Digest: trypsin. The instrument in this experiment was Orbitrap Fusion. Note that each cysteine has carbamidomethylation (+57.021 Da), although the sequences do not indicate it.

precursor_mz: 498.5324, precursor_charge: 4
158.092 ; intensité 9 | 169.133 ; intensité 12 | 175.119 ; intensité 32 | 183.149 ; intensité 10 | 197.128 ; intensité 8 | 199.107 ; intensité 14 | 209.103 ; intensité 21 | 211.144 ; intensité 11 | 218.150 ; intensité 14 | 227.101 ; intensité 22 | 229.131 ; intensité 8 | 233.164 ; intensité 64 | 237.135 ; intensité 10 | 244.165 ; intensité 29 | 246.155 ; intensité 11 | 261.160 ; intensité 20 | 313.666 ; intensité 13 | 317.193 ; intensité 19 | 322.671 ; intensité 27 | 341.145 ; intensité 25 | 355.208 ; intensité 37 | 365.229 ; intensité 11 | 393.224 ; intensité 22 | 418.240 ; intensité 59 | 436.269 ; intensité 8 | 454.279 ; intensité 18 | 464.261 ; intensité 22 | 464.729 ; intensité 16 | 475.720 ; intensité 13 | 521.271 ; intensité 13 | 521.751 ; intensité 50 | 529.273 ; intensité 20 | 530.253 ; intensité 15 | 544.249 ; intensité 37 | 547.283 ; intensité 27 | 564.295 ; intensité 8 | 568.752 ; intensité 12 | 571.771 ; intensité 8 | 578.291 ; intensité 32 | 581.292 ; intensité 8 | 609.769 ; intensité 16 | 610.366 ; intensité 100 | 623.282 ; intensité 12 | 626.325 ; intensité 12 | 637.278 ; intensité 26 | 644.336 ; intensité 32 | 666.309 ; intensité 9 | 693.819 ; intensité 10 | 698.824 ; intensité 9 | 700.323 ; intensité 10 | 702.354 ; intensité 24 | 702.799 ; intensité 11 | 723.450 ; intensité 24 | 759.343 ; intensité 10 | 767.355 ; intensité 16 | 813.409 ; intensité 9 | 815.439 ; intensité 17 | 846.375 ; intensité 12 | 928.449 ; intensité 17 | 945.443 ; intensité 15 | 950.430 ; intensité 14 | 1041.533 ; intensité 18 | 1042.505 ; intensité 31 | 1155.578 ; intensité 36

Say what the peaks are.
183.149 a2; 211.144 b2; 218.150 y2; 341.145 int(PEN); 355.208 y3; 393.224 int(GVVH); 436.269 y4-H2O; 454.279 y4; 521.271 b9^2; 578.291 b10^2; 610.366 y6; 626.325 b11-NH3^2; 702.354 int(PVYRGE); 723.450 y7; 815.439 b7; 1041.533 b9; 1155.578 b10

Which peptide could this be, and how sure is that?
1) LPVYRGEPENIIGVVHAK: 99%